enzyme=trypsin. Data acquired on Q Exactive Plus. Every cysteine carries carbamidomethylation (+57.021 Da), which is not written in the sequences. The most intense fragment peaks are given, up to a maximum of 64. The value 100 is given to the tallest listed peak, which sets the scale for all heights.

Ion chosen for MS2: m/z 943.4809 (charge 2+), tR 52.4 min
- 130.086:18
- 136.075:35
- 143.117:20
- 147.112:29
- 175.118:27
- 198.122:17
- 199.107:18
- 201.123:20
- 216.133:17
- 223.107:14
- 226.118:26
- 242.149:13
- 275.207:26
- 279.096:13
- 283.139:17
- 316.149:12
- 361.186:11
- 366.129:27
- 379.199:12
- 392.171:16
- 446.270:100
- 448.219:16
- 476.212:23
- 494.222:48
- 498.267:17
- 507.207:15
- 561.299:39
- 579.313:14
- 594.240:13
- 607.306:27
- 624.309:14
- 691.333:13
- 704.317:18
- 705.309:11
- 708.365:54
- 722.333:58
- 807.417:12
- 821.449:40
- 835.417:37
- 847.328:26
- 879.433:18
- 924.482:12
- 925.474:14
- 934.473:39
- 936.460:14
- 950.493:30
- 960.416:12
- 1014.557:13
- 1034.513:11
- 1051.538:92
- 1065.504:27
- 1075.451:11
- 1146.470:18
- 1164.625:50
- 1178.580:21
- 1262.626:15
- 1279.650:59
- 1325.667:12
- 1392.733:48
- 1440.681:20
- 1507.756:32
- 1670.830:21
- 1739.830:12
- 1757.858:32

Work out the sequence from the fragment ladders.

Taking the precursor at m/z 943.4809 with its charge of 2+, we get a neutral mass of 1884.947 Da.

y ladder from the C-terminus, baseline water + proton = 19.018:
y1 147.112: +128.094 = K
y2 275.207: +128.095 = K
y4 446.270: +171.063 = a gap (could be G + N, in either order)
y5 561.299: +115.029 = D
y6 708.365: +147.066 = F
y7 821.449: +113.084 = L/I
y8 950.493: +129.044 = E
y9 1051.538: +101.045 = T
y10 1164.625: +113.087 = L/I
y11 1279.650: +115.025 = D
y12 1392.733: +113.083 = L/I
y13 1507.756: +115.023 = D
y14 1670.830: +163.074 = Y
y15 1757.858: +87.028 = S
From the last y ion to the whole peptide (MH+): 128.10 = K

We read the b series from the N-terminus, starting from a proton (1.007):
b2 216.133: +215.126 = a gap (could be K + S, in either order)
b3 379.199: +163.066 = Y
b4 494.222: +115.023 = D
b5 607.306: +113.084 = L/I
b6 722.333: +115.027 = D
b7 835.417: +113.084 = L/I
b8 936.460: +101.043 = T
b9 1065.504: +129.044 = E
b10 1178.580: +113.076 = L/I
b11 1325.667: +147.087 = F
b12 1440.681: +115.014 = D
b ion 1739.830: +299.149 = a gap (could be L/I + W, in either order)
Gap between the last b ion and the whole peptide (MH+, less water): 128.11 = K

From these steps alone: KSYDLDLTELFD[gap 171.063]KK. Mass does not tell L from I, so L stands for either.

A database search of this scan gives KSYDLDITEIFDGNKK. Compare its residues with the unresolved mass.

GN accounts for the 171.063 gap (calc. 171.064).
Its calculated mass is 1884.947 Da, and the precursor gives 1884.947.

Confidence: 0.99
Explained peaks: 147.112 = y(1) | 275.207 = y(2) | 446.270 = y(4) | 561.299 = y(5) | 708.365 = y(6) | 821.449 = y(7) | 950.493 = y(8) | 1051.538 = y(9) | 1164.625 = y(10) | 1279.650 = y(11) | 1392.733 = y(12) | 1507.756 = y(13) | 1670.830 = y(14) | 1757.858 = y(15) | 879.433 = y(15)++ | 216.133 = b(2) | 379.199 = b(3) | 494.222 = b(4) | 607.306 = b(5) | 722.333 = b(6) | 835.417 = b(7) | 936.460 = b(8) | 1065.504 = b(9) | 1178.580 = b(10) | 1325.667 = b(11) | 1440.681 = b(12) | 1739.830 = b(15) | 130.086 = y(1)-NH3 | 691.333 = y(6)-NH3 | 1034.513 = y(9)-NH3 | 1262.626 = y(11)-NH3 | 198.122 = b(2)-H2O | 199.107 = b(2)-NH3 | 361.186 = b(3)-H2O | 476.212 = b(4)-H2O | 704.317 = b(6)-H2O | 705.309 = b(6)-NH3 | 579.313 = a(5) | 807.417 = a(7) | 934.473 = p-H2O++ | 279.096 = internal-YD | 366.129 = internal-SYD | 507.207 = internal-YDLD | 136.075 = imm. Y